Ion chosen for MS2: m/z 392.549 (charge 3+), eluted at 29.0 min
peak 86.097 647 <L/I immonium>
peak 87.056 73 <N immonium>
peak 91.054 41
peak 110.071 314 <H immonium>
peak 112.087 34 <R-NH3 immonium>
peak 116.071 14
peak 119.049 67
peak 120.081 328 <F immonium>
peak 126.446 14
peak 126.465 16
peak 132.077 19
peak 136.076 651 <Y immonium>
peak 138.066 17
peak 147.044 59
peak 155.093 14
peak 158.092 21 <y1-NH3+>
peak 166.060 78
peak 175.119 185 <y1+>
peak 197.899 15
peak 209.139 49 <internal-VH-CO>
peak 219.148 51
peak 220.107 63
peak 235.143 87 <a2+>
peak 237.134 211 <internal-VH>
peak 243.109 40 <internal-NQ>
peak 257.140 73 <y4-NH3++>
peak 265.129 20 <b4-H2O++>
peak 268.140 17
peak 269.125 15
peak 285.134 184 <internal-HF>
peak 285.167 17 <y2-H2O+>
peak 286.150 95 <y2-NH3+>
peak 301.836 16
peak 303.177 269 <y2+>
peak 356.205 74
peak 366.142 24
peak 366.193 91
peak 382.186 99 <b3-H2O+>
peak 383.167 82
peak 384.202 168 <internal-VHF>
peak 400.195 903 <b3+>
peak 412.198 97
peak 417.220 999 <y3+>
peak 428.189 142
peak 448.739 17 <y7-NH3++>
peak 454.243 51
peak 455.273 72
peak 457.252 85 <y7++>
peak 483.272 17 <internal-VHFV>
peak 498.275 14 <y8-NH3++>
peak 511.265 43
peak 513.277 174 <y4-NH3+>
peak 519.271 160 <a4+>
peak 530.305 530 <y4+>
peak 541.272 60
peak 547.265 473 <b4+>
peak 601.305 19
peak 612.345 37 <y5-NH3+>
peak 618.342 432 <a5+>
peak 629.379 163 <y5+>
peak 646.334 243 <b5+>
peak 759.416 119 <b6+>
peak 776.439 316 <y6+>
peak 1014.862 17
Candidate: YVHFVLNQR (prob. 99%)
Modifications: none
Chemical formula: C55H82N16O13
Explained intensity: 86%
From protein: 3-phytase (SMACR_02975, A0A8S8ZYR7)
Species: Sordaria macrospora
Precursor neutral mass: 1174.625 Da
Order not fixed by the main ion series: Y1-V2

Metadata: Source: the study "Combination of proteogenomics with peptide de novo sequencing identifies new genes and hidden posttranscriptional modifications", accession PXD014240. Sample origin: Sordaria macrospora. Experimental condition: strain: R19027 (wild type); genotype: wild type; genome: PRJNA391581; material: mycelium; time: 7 days; medium: BMM liquid medium; method: trypsin digestion, pH 8. The digest was prepared with trypsin.